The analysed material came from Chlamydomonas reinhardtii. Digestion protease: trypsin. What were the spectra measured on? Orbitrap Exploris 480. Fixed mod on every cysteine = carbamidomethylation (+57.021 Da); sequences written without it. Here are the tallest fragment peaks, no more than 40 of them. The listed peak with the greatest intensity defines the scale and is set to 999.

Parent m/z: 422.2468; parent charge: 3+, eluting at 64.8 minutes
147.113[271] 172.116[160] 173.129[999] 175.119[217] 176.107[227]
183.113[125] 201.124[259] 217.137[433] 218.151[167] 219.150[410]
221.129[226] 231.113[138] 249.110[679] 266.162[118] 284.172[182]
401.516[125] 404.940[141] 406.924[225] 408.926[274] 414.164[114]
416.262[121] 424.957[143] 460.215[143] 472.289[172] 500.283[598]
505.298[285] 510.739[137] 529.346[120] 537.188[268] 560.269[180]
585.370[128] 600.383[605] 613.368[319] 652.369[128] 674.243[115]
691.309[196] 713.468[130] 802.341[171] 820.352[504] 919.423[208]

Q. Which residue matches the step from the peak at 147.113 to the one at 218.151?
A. Gap of 71.038 observed, consistent with residue mass 71.037 for alanine (A).

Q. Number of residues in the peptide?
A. Its length is 11 residues.

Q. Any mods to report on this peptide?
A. Negative.

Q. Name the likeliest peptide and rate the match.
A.
1) LRTELFSSLAK 99%

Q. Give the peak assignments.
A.
147.113 y1
201.124 y2-NH3
218.151 y2
472.289 a4
500.283 b4
505.298 y5
585.370 a5
613.368 b5
652.369 y6

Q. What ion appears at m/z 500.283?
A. The ion observed at m/z 500.283 is b4. It represents the first 4 residues (LRTE), charge 1+.

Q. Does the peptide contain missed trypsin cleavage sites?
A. 1, namely after R2.